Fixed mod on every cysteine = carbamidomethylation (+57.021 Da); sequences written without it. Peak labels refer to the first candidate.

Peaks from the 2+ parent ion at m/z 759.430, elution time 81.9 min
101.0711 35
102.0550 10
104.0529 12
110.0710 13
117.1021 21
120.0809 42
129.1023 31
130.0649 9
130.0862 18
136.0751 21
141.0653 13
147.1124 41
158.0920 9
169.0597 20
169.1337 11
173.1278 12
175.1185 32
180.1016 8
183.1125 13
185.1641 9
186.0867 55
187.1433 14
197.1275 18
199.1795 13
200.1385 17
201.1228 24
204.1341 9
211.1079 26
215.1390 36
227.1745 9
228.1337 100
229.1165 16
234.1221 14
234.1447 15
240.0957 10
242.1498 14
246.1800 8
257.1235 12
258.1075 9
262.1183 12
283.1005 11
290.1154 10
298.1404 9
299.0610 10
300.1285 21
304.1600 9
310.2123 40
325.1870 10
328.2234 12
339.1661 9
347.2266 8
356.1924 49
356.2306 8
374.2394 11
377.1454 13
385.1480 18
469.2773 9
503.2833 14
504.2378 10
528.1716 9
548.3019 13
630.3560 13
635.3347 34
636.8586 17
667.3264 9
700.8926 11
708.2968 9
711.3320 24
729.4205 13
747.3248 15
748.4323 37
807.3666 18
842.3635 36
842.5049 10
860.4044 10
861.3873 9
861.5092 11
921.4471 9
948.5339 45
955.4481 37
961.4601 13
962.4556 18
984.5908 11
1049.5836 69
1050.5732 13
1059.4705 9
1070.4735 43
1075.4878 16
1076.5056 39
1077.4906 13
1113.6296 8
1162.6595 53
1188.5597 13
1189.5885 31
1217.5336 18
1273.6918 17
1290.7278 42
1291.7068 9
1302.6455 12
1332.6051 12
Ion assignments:
147.1124,y1
234.1447,y2
347.2266,y3
548.3019,y5
635.3347,y6
861.5092,y8
948.5339,y9
1049.5836,y10
1162.6595,y11
1290.7278,y12
228.1337,b2
356.1924,b3
469.2773,b4
129.1023,y1-H2O
130.0862,y1-NH3
1273.6918,y12-NH3
636.8586,y12-H2O^2+
700.8926,y13-H2O^2+
211.1079,b2-NH3
339.1661,b3-NH3
200.1385,a2
101.0711,Imm-Q
Rank 1: VQQLTSLLSNSLSK (99%)
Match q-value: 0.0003
Precursor neutral mass: 1516.845 Da
Order not fixed by the main ion series: V1-Q2, N10-S11

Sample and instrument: The sample was prepared from Marchantia polymorpha. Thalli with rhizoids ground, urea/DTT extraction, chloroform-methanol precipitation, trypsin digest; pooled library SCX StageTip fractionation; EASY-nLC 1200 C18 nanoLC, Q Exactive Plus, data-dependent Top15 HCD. The sample: run type: fraction series; material: thallus with rhizoids; pooled conditions: Tak-1, Tak-2, Mpfer-1, Mpmri-1; extract: strong cation exchange fractionation; fraction: SCX fraction 6. For digestion, trypsin was used. Spectra were recorded on Q Exactive Plus using HCD fragmentation.